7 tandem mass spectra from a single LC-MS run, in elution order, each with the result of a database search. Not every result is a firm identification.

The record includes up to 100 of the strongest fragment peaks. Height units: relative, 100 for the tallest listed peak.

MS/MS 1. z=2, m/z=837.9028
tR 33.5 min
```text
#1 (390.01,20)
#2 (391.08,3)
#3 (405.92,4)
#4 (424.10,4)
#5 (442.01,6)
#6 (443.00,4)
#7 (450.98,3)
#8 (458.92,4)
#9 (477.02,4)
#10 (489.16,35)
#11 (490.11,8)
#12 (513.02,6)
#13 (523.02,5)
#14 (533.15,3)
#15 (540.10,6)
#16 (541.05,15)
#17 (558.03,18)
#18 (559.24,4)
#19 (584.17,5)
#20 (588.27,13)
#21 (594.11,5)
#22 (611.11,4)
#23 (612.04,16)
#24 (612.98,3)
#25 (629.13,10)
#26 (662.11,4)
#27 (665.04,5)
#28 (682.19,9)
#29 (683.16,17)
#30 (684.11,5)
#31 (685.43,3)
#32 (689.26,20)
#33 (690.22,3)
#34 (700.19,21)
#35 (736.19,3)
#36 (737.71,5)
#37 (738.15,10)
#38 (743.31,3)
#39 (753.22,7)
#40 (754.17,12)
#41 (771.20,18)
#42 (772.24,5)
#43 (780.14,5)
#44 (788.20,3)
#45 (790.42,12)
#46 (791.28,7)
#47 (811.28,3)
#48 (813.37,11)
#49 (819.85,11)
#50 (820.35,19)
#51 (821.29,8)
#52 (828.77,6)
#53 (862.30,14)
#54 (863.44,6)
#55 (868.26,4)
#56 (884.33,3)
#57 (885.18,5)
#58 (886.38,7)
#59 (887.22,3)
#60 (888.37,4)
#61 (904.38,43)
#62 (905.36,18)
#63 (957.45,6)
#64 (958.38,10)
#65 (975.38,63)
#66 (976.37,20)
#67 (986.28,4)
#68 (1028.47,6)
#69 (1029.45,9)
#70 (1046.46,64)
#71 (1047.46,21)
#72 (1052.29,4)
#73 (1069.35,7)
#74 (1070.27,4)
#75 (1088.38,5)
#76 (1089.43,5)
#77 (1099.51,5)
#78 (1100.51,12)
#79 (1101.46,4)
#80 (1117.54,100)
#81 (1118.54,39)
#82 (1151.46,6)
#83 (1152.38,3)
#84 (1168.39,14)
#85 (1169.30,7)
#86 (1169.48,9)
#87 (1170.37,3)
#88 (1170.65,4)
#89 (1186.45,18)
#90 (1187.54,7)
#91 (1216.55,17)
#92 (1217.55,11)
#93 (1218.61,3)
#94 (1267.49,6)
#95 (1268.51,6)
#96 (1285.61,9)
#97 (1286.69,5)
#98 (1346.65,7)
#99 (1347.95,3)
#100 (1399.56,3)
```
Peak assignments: 1117.54 -> y11, 1046.46 -> y10, 975.38 -> y9, 904.38 -> y8, 1118.54 -> y11 M+1, 489.16 -> y4, 700.19 -> b8, 1047.46 -> y10 M+1, 976.37 -> y9 M+1, 390.01 -> y3, 689.26 -> y6, 558.03 -> b6, 1186.45 -> b13, 905.36 -> y8 M+1, 771.20 -> b9, 1216.55 -> y12, 683.16 -> b8-NH3, 612.04 -> b7-NH3, 541.05 -> b6-NH3, 1168.39 -> b13-H2O, 588.27 -> y5, 790.42 -> y7, 754.17 -> b9-NH3, 1100.51 -> y11-NH3, 1217.55 -> y12 M+1, 958.38 -> y9-NH3, 629.13 -> b7, 1285.61 -> b14, 1029.45 -> y10-NH3, 682.19 -> b8-H2O, 490.11 -> y4 M+1, 1069.35 -> b12-H2O, 753.22 -> b9-H2O, 886.38 -> y8-H2O, 1169.30 -> b13-H2O M+1, 1187.54 -> b13 M+1, 791.28 -> y7 M+1, 442.01 -> b5-NH3, 1028.47 -> y10-H2O, 1267.49 -> b14-H2O, 957.45 -> y9-H2O, 540.10 -> b6-H2O, 885.18 -> b10, 1286.69 -> b14 M+1, 1099.51 -> y11-H2O, 684.11 -> b8-NH3 M+1, 611.11 -> b7-H2O, 868.26 -> b10-NH3, 986.28 -> b11, 1101.46 -> y11-NH3 M+1, 690.22 -> y6 M+1, 887.22 -> y8-H2O M+1, 1399.56 -> b15, 391.08 -> y3 M+1, 612.98 -> b7-NH3 M+1
Candidates, best first:
1. DGN(deam)GNVAAANTTVVNTR [very likely, 90%]
Mods: deamidation on N3
Intensity explained: 77%

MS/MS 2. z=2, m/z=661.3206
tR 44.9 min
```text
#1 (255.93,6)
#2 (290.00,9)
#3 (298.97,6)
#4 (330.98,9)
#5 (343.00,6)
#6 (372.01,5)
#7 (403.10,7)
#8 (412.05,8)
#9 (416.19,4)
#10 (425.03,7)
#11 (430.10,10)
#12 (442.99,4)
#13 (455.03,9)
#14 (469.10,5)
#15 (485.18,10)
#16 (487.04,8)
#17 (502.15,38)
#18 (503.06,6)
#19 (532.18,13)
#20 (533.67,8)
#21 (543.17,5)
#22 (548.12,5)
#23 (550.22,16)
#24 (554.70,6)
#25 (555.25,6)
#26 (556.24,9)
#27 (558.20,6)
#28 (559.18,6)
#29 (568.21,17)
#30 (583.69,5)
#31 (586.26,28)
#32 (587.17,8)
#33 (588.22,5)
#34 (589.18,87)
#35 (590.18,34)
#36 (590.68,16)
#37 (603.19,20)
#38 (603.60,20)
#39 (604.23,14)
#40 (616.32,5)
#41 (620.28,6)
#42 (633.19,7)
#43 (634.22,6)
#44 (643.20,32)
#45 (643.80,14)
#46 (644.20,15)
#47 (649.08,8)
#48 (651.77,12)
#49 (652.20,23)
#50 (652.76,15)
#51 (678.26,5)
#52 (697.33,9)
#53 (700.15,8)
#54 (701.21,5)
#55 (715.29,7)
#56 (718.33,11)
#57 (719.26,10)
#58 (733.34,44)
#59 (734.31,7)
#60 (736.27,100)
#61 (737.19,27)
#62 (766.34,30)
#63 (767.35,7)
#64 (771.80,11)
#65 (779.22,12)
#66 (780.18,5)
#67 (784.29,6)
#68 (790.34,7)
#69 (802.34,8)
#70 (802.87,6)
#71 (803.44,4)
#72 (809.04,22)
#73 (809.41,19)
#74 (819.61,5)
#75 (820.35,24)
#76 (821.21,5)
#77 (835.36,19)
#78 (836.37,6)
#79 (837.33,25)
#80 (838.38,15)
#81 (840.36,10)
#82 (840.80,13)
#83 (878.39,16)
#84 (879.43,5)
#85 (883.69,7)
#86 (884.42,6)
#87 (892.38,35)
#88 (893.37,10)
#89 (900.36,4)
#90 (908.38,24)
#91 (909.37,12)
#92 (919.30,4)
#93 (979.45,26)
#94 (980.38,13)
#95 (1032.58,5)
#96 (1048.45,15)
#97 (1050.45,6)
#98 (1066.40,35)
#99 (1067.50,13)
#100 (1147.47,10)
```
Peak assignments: 736.27 -> y6, 589.18 -> y5, 733.34 -> b8, 502.15 -> y4, 892.38 -> y8, 1066.40 -> y10, 590.18 -> y5 M+1, 586.26 -> b7, 737.19 -> y6 M+1, 979.45 -> y9, 820.35 -> b9, 652.20 -> precursor-H2O++, 835.36 -> y7, 568.21 -> b7-H2O, 1048.45 -> y10-H2O, 980.38 -> y9 M+1, 1067.50 -> y10 M+1, 893.37 -> y8 M+1, 485.18 -> y4-NH3, 430.10 -> b5, 1147.47 -> b12, 290.00 -> y2, 587.17 -> b7 M+1, 802.34 -> b9-H2O, 533.67 -> y10++, 715.29 -> b8-H2O, 734.31 -> b8 M+1, 836.37 -> y7 M+1, 503.06 -> y4 M+1, 821.21 -> b9 M+1, 1032.58 -> b11, 469.10 -> b6-H2O
Candidates, best first:
1. AAISSGVFSPDDR [near certain, 99%]
Mods: none
Intensity explained: 50%

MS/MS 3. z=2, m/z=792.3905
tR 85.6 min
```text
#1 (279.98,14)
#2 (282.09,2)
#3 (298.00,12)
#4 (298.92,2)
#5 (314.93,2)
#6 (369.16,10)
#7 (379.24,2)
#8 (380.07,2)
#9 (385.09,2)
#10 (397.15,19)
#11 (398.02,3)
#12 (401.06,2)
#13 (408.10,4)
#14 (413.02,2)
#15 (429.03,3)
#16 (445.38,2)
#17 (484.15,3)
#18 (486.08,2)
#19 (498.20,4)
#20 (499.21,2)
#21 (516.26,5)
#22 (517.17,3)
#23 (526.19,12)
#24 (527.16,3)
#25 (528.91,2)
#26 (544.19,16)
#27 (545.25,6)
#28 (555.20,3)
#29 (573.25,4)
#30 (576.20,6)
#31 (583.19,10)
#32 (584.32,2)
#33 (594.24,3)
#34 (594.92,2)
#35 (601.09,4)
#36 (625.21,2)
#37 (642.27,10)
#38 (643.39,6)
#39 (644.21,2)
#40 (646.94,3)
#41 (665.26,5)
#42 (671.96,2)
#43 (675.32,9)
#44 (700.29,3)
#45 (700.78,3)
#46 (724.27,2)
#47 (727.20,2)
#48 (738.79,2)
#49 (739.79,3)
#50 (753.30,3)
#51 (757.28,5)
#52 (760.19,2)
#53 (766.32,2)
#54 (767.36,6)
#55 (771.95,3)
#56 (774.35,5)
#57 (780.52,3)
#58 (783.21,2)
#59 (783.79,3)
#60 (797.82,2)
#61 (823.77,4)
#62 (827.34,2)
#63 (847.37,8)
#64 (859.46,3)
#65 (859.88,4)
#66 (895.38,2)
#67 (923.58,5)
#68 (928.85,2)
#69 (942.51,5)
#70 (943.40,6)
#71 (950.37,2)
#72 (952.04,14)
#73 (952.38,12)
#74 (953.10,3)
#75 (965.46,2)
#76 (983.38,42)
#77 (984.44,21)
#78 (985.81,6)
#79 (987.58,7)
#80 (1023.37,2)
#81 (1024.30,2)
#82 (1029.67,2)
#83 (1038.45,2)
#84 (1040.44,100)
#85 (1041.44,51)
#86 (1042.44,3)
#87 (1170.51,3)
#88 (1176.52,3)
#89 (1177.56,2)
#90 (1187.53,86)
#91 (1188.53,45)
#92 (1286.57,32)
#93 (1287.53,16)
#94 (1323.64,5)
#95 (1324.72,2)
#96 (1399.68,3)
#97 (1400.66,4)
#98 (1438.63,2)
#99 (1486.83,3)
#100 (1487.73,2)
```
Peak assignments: 1040.44 -> y9, 1187.53 -> y10, 1041.44 -> y9 M+1, 1188.53 -> y10 M+1, 983.38 -> y8, 1286.57 -> y11, 984.44 -> y8 M+1, 397.15 -> b4, 1287.53 -> y11 M+1, 544.19 -> b5, 279.98 -> b3-H2O, 298.00 -> b3, 526.19 -> b5-H2O, 642.27 -> y5, 369.16 -> a4, 583.19 -> b6-H2O, 545.25 -> b5 M+1, 1323.64 -> b12, 942.51 -> b9, 516.26 -> a5, 757.28 -> y6, 573.25 -> a6, 408.10 -> y3, 594.24 -> y10++, 1176.52 -> b11, 1399.68 -> y12, 555.20 -> y4, 700.29 -> y12++, 398.02 -> b4 M+1, 1170.51 -> y10-NH3, 527.16 -> b5-H2O M+1, 584.32 -> b6-H2O M+1, 625.21 -> y5-NH3, 1324.72 -> b12 M+1, 827.34 -> b8, 1177.56 -> b11 M+1
Candidates, best first:
1. PSIVFGPEDSFFNK [near certain, 99%]
Mods: none
Intensity explained: 72%

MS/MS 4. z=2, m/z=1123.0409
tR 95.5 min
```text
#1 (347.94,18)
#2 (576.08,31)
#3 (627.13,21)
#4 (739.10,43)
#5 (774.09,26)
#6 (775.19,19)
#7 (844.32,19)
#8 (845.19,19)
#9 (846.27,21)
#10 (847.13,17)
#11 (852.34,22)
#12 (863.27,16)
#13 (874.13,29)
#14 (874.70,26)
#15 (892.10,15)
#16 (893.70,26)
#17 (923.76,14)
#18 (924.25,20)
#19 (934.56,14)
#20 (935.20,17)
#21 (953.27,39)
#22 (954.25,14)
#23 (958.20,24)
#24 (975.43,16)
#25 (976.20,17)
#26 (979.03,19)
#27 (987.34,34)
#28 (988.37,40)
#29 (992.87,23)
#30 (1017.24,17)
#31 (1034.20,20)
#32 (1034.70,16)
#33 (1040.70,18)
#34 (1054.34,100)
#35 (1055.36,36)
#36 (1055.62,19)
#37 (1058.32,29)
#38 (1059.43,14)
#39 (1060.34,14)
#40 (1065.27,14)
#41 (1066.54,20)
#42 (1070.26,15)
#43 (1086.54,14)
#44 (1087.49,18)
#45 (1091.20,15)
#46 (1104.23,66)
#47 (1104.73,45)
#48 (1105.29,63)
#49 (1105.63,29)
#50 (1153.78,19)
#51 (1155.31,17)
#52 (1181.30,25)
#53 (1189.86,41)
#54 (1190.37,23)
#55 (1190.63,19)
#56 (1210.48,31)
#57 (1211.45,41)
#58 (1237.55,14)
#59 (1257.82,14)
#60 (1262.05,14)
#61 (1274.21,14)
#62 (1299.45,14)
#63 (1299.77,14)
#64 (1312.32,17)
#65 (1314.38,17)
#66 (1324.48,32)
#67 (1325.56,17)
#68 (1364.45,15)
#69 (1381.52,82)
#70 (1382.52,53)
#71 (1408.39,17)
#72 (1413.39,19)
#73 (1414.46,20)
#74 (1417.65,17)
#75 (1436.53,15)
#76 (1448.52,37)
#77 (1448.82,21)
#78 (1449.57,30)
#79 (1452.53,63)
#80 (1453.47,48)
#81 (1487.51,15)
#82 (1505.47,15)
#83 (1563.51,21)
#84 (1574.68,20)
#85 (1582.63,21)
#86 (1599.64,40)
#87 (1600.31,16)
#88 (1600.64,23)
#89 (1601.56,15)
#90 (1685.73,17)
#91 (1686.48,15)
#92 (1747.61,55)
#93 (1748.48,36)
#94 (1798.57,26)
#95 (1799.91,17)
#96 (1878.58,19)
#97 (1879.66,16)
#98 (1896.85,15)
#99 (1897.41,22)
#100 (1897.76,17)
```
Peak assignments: 1054.34 -> y10, 1381.52 -> y14, 1452.53 -> y15, 1382.52 -> y14 M+1, 1453.47 -> y15 M+1, 739.10 -> y7, 1599.64 -> y16, 953.27 -> y9, 1055.36 -> y10 M+1, 1324.48 -> y13, 576.08 -> y6, 1210.48 -> y12, 774.09 -> b6-H2O, 1190.37 -> b11, 852.34 -> y8, 1582.63 -> y16-NH3, 627.13 -> b5-H2O, 1034.20 -> b9, 845.19 -> b7-H2O, 347.94 -> y4, 1017.24 -> b9-NH3, 1325.56 -> y13 M+1, 863.27 -> b7, 1487.51 -> b14-H2O, 1091.20 -> b10, 1505.47 -> b14, 1364.45 -> y14-NH3 or a13, 954.25 -> y9 M+1
Candidates, best first:
1. ETVEWFAGNGVTTLYEVGSGK at M+1 [near certain, 99%]
Mods: none
Intensity explained: 36%

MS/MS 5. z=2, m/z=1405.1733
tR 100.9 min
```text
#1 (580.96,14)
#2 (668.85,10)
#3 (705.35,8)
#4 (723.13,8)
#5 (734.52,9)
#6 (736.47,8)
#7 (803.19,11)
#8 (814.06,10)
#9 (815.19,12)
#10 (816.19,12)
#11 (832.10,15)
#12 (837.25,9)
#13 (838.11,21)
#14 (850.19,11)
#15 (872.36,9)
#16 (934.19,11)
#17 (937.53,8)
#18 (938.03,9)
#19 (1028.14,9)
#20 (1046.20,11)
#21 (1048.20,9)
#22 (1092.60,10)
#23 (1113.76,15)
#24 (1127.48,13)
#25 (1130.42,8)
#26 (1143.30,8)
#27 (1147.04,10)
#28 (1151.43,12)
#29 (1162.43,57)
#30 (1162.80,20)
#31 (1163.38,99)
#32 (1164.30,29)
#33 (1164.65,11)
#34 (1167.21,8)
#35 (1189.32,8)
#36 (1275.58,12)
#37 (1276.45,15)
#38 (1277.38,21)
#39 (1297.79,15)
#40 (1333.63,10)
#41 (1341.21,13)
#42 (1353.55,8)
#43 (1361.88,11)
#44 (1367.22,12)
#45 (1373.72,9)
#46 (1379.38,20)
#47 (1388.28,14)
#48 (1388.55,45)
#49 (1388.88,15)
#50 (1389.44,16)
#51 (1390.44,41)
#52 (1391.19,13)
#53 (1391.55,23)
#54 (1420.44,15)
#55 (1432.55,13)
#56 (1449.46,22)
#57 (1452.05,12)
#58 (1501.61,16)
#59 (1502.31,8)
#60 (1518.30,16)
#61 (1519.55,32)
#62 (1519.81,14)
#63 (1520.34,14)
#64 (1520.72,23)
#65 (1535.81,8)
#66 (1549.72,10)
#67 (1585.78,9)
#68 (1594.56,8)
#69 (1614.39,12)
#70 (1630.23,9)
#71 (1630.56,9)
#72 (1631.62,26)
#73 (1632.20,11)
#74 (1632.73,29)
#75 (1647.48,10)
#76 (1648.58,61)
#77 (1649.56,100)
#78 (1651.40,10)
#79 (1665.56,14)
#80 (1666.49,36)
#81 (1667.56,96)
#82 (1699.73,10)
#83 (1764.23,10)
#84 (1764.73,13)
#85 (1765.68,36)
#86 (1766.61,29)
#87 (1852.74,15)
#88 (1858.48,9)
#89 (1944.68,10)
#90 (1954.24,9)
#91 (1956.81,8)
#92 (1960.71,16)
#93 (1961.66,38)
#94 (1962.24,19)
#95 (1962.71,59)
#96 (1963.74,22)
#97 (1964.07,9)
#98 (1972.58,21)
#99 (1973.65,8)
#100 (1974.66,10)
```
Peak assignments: 1649.56 -> y15-NH3, 1162.43 -> y11, 1390.44 -> y13, 1961.66 -> y18, 1765.68 -> y16, 1666.49 -> y15, 1519.55 -> y14, 1766.61 -> y16 M+1, 580.96 -> y5, 1275.58 -> y12, 1647.48 -> b14, 1630.56 -> b14-NH3, 837.25 -> y8, 1143.30 -> b10, 705.35 -> y7-H2O, 723.13 -> y7
Candidates, best first:
1. TNNLQYNPVVFEN(deam)LPEVNAAYDAGR [likely, 75%]
2. TNNLQYNPVVFENLPEVN(deam)AAYDAGR [long shot, 10%]

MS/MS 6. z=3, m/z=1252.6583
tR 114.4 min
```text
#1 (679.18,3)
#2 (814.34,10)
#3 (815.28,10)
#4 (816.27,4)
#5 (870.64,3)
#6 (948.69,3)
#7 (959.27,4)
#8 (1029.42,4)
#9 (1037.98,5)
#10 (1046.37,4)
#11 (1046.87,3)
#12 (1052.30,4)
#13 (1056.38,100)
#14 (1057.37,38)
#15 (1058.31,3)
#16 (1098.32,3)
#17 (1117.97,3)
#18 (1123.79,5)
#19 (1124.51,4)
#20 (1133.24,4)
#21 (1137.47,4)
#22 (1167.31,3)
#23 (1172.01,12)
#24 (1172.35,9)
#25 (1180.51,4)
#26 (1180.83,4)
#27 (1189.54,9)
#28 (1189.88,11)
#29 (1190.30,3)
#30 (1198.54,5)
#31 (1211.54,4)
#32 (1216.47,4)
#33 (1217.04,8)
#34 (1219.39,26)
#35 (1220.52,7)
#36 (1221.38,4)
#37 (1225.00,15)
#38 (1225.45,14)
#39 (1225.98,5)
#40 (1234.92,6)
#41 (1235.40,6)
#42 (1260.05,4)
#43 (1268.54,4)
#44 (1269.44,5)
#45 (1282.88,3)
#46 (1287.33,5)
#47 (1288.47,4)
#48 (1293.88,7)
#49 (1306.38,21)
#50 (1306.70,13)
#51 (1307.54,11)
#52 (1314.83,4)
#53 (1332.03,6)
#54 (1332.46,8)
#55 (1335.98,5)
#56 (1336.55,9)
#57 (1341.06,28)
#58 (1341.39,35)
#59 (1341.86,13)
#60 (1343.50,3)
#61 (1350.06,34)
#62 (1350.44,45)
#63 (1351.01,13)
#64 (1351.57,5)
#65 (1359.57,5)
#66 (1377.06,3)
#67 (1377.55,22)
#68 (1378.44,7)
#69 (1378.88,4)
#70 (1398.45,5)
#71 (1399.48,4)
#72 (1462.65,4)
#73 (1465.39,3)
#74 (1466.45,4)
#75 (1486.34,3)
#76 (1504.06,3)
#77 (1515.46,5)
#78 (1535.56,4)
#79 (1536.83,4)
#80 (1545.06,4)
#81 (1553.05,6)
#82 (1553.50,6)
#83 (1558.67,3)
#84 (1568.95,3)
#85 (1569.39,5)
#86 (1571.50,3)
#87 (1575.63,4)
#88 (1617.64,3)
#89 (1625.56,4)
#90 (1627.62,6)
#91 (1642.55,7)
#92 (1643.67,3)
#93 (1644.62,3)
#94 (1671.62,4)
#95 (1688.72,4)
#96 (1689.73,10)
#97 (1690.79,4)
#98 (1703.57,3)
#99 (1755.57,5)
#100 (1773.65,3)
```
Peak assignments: 1056.38 -> y10, 1350.44 -> b26++, 1057.37 -> y10 M+1, 1341.06 -> b26-H2O++, 1219.39 -> y11, 1377.55 -> y13, 1306.38 -> y12, 1225.00 -> b24++, 1172.01 -> y24-H2O++, 1189.88 -> b23++, 1378.44 -> y13 M+1, 1220.52 -> y11 M+1, 959.27 -> y9
Candidates, best first:
1. QKPILQVPDYPDAAALAATEATLASYPPLVFAGEAR at M+1 [very likely, 90%]
Mods: none
Intensity explained: 40%

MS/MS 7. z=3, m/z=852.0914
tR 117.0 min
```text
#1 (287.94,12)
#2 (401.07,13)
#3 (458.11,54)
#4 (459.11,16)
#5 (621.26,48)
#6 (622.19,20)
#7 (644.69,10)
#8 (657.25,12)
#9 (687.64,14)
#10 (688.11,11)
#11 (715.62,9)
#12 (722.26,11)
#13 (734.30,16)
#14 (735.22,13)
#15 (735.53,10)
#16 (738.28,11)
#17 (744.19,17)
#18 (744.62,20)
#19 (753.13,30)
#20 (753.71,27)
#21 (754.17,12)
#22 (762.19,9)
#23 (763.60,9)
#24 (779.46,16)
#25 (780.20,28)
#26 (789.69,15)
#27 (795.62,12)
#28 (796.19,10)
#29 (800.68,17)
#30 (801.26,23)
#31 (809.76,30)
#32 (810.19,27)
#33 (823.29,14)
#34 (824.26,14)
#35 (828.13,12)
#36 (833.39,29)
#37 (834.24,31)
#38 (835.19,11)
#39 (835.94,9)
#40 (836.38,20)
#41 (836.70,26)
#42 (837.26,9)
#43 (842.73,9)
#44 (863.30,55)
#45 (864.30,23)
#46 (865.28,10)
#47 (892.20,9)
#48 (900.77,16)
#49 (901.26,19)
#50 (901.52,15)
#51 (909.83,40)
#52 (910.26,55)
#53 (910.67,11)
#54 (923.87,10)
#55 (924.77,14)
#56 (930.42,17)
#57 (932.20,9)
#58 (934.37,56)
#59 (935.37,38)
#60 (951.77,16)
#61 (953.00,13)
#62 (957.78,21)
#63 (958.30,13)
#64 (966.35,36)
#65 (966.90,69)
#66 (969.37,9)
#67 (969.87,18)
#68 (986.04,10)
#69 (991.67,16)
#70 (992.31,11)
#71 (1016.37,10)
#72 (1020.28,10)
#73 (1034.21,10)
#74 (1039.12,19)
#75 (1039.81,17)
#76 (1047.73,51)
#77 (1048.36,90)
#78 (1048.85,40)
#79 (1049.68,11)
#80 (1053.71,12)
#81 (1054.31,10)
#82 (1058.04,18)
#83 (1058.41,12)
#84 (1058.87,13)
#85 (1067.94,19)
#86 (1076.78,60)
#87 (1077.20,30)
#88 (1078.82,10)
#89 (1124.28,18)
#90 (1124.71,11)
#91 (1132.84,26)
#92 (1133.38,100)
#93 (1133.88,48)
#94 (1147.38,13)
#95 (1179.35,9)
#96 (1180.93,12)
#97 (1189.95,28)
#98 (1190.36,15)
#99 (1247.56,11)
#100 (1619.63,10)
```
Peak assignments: 1133.38 -> b20++, 1048.36 -> b18++, 966.90 -> b17++, 1076.78 -> b19++, 934.37 -> y8, 910.26 -> b16++, 863.30 -> y7, 458.11 -> y4, 621.26 -> y5, 935.37 -> y8 M+1, 809.76 -> b14++, 753.13 -> b13++, 780.20 -> y20+++, 864.30 -> y7 M+1, 622.19 -> y5 M+1, 459.11 -> y4 M+1, 734.30 -> y6, 687.64 -> b12++, 958.30 -> y16++, 401.07 -> y3, 287.94 -> y2
Candidates, best first:
1. TIHN(deam)GIEYADMQMIAEIYGILR at M+2 [very likely, 85%]
Mods: deamidation on N4
Intensity explained: 39%

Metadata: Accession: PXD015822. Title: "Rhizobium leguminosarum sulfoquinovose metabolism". The sample was obtained from Rhizobium cf. leguminosarum. Conditions of this sample: material: whole cell lysate; treatment: sulfoquinovose. Peptides were generated by digestion with trypsin. Instrument used: LTQ Orbitrap Elite. Fragmentation used: CID. MS2 resolution: low (0.5 m/z tolerance).